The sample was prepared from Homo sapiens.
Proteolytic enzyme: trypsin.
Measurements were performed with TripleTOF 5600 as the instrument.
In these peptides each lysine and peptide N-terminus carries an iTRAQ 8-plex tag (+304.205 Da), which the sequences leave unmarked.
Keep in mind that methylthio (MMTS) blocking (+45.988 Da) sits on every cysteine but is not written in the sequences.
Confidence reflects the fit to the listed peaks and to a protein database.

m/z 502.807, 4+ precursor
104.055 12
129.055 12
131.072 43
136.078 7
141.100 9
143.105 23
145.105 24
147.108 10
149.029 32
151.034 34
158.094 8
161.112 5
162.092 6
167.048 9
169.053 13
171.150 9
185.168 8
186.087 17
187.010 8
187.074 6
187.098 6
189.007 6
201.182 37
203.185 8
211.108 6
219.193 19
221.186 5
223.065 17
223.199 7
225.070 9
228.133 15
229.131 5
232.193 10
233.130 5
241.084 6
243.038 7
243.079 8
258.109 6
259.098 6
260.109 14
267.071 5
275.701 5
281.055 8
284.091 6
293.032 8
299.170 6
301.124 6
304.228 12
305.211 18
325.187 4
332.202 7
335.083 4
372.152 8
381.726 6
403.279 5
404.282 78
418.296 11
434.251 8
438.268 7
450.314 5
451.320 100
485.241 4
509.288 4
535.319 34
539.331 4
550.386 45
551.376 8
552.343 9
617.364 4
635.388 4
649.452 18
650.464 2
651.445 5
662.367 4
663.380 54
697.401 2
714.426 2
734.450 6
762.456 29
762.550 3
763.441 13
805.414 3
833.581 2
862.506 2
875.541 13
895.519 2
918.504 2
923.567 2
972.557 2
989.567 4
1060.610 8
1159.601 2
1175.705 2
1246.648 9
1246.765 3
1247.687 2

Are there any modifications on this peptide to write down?
No, none to report.

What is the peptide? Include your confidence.
VMQVLNADAIVVK, probability 0.99

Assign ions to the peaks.
y1 = 451.320, y2 = 550.386, y2²⁺ = 275.701, y3 = 649.452, y4 = 762.550, y5 = 833.581, y9 = 1246.765, b1 = 404.282, b2 = 535.319, b3 = 663.380, b4 = 762.456, b5 = 875.541, b6 = 989.567, b7 = 1060.610, b6-NH3 = 972.557, a3 = 635.388, a4 = 734.450, internal ADA = 258.109, internal LNA = 299.170, internal NADA = 372.152, imm(M) = 104.055, whole tag = 305.211

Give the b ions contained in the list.
b1, b2, b3, b4, b5, b6 and b7.

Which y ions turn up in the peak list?
y1, y2, y3, y4, y5 and y9.